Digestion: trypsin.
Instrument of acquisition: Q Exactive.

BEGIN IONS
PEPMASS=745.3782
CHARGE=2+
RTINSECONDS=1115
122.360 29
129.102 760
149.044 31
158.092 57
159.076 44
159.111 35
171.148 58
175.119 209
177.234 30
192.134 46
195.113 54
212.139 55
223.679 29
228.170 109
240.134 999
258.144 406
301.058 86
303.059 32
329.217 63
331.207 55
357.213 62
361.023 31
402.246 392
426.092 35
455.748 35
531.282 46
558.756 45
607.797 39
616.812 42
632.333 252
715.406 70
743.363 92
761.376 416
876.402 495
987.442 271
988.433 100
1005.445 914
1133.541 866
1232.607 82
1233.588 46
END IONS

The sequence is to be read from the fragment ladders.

Precursor m/z 745.3782, charge 2+, neutral mass 1488.742 Da.

From a start of water plus a proton (19.018), the y ions read from the C-terminal end:
y1 175.119: +156.101 = R
y 331.207: +156.088 = a gap, perhaps R, or G + V
y 402.246: +71.039 = A
y 531.282: +129.036 = E
y 632.333: +101.051 = T
y 761.376: +129.043 = E
y 876.402: +115.026 = D
y 1005.445: +129.043 = E
y 1133.541: +128.096 = K
y 1232.607: +99.066 = V
MH+ exceeds the last y ion by 257.14, corresponding to a gap, perhaps E + K, or R + T

b ladder, read from the N-terminal end, beginning with a proton (1.007):
b2 159.076: +158.069 = a gap, perhaps A + S, or G + T
b3 258.144: +99.068 = V
b4 357.213: +99.069 = V

Together the steps give [158.069 Da]VVKEDETEA[156.088 Da]R, with each open stretch written as its mass.

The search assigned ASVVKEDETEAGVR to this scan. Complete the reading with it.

158.069: AS, 158.069 by calculation
156.088: GV, 156.090 by calculation
Calculated mass 1488.742 Da; observed 1488.742 Da.

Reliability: confident, 99%
What each peak is: y1-NH3+ 158.09; b2+ 159.08; y1+ 175.12; internal VK 228.17; b3-H2O+ 240.13; b3+ 258.14; a4+ 329.22; y3+ 331.21; b4+ 357.21; y4+ 402.25; y5+ 531.28; y10-NH3++ 558.76; y11-H2O++ 607.80; y11++ 616.81; y6+ 632.33; y7-H2O+ 743.36; y7+ 761.38; y8+ 876.40; y9-H2O+ 987.44; y9+ 1005.45; y10+ 1133.54; y11+ 1232.61